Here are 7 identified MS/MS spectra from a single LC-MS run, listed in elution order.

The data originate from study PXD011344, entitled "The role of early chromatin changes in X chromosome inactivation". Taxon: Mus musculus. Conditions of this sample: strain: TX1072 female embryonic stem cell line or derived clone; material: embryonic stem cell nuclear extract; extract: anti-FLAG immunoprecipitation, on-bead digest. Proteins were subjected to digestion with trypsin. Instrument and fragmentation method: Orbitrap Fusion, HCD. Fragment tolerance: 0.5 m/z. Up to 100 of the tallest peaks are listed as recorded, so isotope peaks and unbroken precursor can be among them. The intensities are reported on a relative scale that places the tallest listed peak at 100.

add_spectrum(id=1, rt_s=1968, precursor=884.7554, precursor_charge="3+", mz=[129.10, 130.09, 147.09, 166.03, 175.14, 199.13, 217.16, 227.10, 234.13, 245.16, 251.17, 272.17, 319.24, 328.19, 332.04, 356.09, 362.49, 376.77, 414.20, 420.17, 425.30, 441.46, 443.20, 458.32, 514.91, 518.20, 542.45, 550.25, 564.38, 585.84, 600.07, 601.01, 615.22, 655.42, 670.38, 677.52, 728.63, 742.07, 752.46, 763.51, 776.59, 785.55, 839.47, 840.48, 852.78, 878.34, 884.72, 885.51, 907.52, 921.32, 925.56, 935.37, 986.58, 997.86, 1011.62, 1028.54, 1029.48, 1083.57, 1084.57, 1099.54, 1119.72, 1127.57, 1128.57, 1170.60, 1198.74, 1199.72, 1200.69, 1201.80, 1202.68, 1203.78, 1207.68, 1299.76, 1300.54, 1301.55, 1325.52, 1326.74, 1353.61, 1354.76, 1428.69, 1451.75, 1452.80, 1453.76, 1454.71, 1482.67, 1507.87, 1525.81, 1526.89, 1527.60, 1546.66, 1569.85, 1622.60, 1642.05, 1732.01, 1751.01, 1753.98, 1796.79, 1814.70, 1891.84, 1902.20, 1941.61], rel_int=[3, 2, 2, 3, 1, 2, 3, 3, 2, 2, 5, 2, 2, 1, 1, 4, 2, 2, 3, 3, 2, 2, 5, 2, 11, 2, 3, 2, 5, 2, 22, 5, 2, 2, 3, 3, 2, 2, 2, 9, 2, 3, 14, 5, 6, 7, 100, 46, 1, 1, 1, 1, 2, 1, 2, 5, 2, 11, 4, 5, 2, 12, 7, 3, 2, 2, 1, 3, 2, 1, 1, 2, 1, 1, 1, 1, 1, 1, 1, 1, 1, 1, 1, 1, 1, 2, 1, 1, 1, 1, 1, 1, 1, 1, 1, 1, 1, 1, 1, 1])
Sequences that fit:
1. IHYNSHFEVPEESPFPSHAQATK, 0.99
Share of listed intensity explained: 37%
Peak identities: 839.47 y8, 1127.57 b9, 1083.57 y10, 514.91 b8(2+), 763.51 y14(2+), 1128.57 b9 13C, 1028.54 b8, 1099.54 a9, 564.38 b9(2+), 251.17 b2, 840.48 y8 13C, 1084.57 y10 13C, 1170.60 y11, 420.17 y8(2+), 1201.80 y21(2+), 785.55 b13(2+), 414.20 b3, 677.52 b11(2+), 129.10 y1-H2O, 742.07 b12(2+), 585.84 y11(2+), 1029.48 b8 13C, 986.58 y9, 319.24 y3, 655.42 y6, 752.46 b6, 234.13 b2-NH3, 615.22 b5, 147.09 y1, 776.59 b13-H2O(2+), 1525.81 y14, 376.77 b6(2+), 1299.76 y12, 328.19 y6(2+), 1207.68 b10-NH3, 1353.61 b11, 907.52 b15(2+), 1428.69 y13, 1526.89 y14 13C, 1354.76 b11 13C, 1482.67 b12, 1569.85 b13, 1753.98 y16

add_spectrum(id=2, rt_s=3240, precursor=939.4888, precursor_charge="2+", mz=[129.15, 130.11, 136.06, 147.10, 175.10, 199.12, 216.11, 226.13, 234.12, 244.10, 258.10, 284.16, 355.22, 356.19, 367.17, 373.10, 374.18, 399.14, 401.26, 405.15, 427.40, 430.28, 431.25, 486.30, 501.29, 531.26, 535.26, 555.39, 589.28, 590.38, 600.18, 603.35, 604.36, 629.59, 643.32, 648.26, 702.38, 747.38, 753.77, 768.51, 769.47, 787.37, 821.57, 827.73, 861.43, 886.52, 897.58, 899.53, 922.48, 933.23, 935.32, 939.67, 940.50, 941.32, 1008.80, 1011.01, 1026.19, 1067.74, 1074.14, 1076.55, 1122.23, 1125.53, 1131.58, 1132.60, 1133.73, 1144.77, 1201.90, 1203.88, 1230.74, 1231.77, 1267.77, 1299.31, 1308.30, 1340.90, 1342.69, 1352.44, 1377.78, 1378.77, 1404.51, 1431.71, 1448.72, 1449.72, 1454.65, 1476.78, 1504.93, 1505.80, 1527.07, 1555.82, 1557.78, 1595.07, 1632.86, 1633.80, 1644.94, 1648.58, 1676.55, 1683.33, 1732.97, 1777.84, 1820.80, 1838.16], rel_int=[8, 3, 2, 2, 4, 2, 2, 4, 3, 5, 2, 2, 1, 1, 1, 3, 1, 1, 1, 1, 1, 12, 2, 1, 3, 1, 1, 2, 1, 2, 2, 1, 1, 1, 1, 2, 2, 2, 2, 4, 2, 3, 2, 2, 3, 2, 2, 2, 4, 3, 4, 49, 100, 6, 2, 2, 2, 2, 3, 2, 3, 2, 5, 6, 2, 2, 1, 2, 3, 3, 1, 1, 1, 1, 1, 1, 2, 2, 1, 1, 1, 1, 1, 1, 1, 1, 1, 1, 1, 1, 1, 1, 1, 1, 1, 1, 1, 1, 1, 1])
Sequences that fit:
1. NEEQFVFSEPKIPVSK, 0.99
Share of listed intensity explained: 21%
Peak identities: 430.28 y4, 129.15 y1-H2O, 1131.58 y10, 244.10 b2, 768.51 y7, 226.13 b2-H2O, 1230.74 y11, 501.29 b4, 234.12 y2, 1231.77 y11 13C, 373.10 b3, 648.26 b5, 769.47 y7 13C, 747.38 b6, 897.58 y8, 147.10 y1, 1377.78 y12, 431.25 y4 13C, 355.22 b3-H2O, 1448.72 b12, 1449.72 b12 13C, 1431.71 b12-NH3, 1505.80 y13

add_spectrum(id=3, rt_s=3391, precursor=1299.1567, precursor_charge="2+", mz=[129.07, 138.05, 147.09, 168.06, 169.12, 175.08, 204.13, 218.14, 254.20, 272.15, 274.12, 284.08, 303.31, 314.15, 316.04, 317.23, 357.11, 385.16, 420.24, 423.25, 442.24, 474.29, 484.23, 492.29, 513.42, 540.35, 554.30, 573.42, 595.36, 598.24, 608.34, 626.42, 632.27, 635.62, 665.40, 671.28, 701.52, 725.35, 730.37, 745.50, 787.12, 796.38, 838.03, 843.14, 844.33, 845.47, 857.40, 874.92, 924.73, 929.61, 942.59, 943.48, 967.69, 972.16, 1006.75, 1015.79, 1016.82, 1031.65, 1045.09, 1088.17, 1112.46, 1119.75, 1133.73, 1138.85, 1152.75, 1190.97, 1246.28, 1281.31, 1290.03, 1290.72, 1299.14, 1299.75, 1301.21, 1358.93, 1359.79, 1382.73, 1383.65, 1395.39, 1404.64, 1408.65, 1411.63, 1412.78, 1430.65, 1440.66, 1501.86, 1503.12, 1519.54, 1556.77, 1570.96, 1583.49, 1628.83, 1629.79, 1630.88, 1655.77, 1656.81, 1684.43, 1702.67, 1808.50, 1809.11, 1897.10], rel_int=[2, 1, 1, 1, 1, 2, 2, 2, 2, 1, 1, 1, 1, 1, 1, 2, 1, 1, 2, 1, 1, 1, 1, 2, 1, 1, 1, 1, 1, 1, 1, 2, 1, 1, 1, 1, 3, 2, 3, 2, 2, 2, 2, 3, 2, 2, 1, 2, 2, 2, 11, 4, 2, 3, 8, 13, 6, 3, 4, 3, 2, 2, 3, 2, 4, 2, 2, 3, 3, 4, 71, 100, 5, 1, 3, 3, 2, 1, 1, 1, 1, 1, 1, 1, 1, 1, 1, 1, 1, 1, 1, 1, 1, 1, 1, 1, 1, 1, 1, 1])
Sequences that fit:
1. [-17.0265]-QPLTSPGSVSSSRDSSVPGSPSSIVAK, 0.99
Share of listed intensity explained: 16%
Peak identities: 942.59 y10, 1006.75 b11-H2O, 943.48 y10 13C, 1290.03 p-H2O(2+), 701.52 y7, 1088.17 y23(2+), 1382.73 b14, 317.23 y3, 492.29 b5-H2O, 129.07 y1-H2O, 967.69 y20(2+), 1138.85 y24(2+), 218.14 y2, 1383.65 b14 13C, 1655.77 b17, 147.09 y1, 423.25 b4, 608.34 y13(2+), 1656.81 b17 13C, 1897.10 b20

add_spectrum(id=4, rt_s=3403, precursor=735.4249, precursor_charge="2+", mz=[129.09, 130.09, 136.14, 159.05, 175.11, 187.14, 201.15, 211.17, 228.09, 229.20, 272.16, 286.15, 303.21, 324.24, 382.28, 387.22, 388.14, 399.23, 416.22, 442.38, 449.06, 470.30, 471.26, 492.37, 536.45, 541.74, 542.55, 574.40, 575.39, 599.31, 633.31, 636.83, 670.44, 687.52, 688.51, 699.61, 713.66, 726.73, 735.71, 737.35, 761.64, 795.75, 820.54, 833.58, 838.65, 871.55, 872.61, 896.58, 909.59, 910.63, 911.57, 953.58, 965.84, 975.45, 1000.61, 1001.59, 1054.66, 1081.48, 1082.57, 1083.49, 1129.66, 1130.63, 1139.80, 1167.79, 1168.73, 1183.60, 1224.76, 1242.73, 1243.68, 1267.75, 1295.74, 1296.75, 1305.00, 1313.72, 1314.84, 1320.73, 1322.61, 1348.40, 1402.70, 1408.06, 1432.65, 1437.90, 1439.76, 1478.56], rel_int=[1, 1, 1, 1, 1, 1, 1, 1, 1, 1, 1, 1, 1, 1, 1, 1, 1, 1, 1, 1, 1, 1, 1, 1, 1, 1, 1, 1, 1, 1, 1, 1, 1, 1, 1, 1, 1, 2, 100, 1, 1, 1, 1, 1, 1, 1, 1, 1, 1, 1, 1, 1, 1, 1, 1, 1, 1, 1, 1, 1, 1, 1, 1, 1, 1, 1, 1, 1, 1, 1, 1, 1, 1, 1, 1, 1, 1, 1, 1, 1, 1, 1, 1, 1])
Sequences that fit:
1. ARLEEAILGTIGAR, 0.99
Share of listed intensity explained: 13%
Peak identities: 726.73 p-H2O(2+), 175.11 y1, 211.17 b2-NH3, 1242.73 y12, 1000.61 y10, 871.55 y9, 687.52 y7, 286.15 y3-NH3, 470.30 b4, 574.40 y6, 599.31 b5, 1129.66 y11, 1243.68 y12 13C, 896.58 b8, 1054.66 b10, 228.09 b2, 1130.63 y11 13C, 1295.74 b13, 688.51 y7 13C, 953.58 b9, 442.38 a4, 1224.76 b12, 1001.59 y10 13C, 303.21 y3, 1296.75 b13 13C, 575.39 y6 13C, 399.23 y4-NH3, 324.24 b3-NH3, 1167.79 b11, 1267.75 a13, 1168.73 b11 13C, 416.22 y4, 471.26 b4 13C

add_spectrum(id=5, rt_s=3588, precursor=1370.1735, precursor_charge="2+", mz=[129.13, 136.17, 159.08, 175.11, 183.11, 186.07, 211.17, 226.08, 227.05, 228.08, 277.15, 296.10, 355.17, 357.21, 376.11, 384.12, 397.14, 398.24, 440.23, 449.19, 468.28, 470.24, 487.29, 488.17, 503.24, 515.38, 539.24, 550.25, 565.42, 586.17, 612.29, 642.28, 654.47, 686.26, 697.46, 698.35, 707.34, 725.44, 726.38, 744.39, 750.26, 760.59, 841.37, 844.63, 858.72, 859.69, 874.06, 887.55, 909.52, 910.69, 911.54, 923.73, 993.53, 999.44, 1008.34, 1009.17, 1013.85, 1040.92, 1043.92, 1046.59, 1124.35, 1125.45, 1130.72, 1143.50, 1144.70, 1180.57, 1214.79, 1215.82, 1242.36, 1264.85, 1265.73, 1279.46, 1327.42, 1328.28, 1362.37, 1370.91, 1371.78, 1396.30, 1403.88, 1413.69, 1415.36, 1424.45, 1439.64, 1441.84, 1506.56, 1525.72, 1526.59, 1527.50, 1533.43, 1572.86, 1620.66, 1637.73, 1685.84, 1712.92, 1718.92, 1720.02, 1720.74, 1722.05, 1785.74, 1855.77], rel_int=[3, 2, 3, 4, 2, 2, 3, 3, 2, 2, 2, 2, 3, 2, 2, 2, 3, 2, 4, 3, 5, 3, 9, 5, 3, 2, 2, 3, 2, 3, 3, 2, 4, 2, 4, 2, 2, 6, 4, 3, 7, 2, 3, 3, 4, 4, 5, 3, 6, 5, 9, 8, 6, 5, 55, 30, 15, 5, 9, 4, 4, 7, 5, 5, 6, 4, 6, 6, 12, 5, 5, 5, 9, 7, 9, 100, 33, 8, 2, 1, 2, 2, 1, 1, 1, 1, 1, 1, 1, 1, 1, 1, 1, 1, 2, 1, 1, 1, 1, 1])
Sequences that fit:
1. SGLPLWAPPHSAPGENCPSPSAVPAGSR, 0.99
Share of listed intensity explained: 24%
Peak identities: 1008.34 y21(2+), 487.29 y5, 1043.92 y22(2+), 1125.45 b11-H2O, 725.44 b7, 1214.79 b12, 468.28 b5, 1143.50 b11, 697.46 a7, 175.11 y1, 440.23 a5, 654.47 b6, 841.37 y9, 159.08 immonium W, 586.17 y6, 470.24 y5-NH3, 744.39 y8, 355.17 b4, 707.34 b7-H2O, 686.26 y14(2+)

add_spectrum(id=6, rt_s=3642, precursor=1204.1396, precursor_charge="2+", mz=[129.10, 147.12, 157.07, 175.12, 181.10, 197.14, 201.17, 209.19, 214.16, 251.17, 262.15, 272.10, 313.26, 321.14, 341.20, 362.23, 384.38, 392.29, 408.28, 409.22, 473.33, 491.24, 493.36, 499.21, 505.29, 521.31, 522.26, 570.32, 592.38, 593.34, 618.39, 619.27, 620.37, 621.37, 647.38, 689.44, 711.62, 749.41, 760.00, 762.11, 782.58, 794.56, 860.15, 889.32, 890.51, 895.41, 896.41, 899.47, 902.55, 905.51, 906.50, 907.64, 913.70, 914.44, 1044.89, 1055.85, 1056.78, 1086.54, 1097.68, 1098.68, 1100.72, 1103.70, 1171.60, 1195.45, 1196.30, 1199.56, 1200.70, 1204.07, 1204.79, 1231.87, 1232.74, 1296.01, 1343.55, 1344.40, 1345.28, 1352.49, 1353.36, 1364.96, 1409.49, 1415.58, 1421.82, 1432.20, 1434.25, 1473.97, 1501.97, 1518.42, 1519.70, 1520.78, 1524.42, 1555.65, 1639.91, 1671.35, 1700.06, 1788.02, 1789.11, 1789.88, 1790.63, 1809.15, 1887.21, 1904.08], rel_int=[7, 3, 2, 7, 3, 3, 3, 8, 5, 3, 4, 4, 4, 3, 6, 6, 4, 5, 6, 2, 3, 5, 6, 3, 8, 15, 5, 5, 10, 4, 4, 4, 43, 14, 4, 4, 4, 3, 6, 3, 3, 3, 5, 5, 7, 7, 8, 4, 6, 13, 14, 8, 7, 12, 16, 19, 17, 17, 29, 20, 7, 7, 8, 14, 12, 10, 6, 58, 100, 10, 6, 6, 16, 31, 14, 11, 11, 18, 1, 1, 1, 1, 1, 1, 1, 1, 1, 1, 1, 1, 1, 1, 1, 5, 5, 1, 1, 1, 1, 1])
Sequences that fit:
1. HAAQLVPSNGQPYNQLAILASSK, 0.99
Share of listed intensity explained: 28%
Peak identities: 620.37 b6, 1086.54 b11-NH3, 1044.89 y10, 521.31 b5, 621.37 b6 13C, 1195.45 p-H2O(2+), 592.38 a6, 209.19 b2, 505.29 y5, 913.70 y9-NH3, 1103.70 b11, 129.10 y1-H2O, 890.51 a9, 408.28 b4, 493.36 a5, 392.29 y4, 522.26 b5 13C, 1788.02 y17, 1789.11 y17 13C, 860.15 b16(2+), 618.39 y6, 262.15 b3-H2O, 689.44 y7, 147.12 y1, 321.14 y3, 181.10 a2, 409.22 b4 13C

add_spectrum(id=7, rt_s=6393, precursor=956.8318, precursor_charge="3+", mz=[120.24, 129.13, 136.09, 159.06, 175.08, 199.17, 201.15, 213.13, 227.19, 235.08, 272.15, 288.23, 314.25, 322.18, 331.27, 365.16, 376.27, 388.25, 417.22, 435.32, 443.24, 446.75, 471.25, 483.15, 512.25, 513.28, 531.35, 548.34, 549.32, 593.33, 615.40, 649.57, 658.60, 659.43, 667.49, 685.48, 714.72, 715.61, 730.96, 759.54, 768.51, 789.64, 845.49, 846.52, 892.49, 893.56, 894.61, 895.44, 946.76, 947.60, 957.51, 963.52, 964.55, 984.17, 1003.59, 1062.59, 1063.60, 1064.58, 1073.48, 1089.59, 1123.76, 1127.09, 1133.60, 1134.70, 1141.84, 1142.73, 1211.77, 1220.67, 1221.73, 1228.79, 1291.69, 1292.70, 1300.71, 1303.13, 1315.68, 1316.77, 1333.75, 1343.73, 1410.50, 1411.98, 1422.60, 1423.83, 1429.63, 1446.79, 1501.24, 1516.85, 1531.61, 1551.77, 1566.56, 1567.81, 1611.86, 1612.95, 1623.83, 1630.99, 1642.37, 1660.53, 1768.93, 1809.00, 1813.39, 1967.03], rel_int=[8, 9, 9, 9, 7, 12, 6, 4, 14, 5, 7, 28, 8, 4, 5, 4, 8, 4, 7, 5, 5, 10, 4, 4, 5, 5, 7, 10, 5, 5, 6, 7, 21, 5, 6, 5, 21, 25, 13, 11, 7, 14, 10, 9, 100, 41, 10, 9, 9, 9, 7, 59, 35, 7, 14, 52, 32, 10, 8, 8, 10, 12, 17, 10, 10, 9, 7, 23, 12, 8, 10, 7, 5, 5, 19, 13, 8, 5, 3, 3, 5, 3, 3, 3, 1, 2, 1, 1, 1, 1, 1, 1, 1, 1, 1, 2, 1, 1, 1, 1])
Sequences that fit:
1. LISFSPTVNTSVSIMASAVAPTYAGDLR, 0.99
Share of listed intensity explained: 61%
Peak identities: 892.49 y8, 963.52 y9, 1062.59 y10, 893.56 y8 13C, 964.55 y9 13C, 1063.60 y10 13C, 288.23 y2, 1220.67 y12, 1315.68 b13-H2O, 1133.60 y11, 789.64 b15(2+), 227.19 b2, 1003.59 y20-H2O(2+), 1316.77 b13-H2O 13C, 199.17 a2, 1221.73 y12 13C, 759.54 y15-H2O(2+), 845.49 b8, 446.75 y8(2+), 1291.69 y13, 548.34 b5, 1134.70 y11 13C, 136.09 immonium Y, 314.25 b3, 120.24 immonium F, 1333.75 b13, 1292.70 y13 13C, 768.51 y15(2+), 175.08 y1, 531.35 y5, 1422.60 y14, 1446.79 b14, 1809.00 y18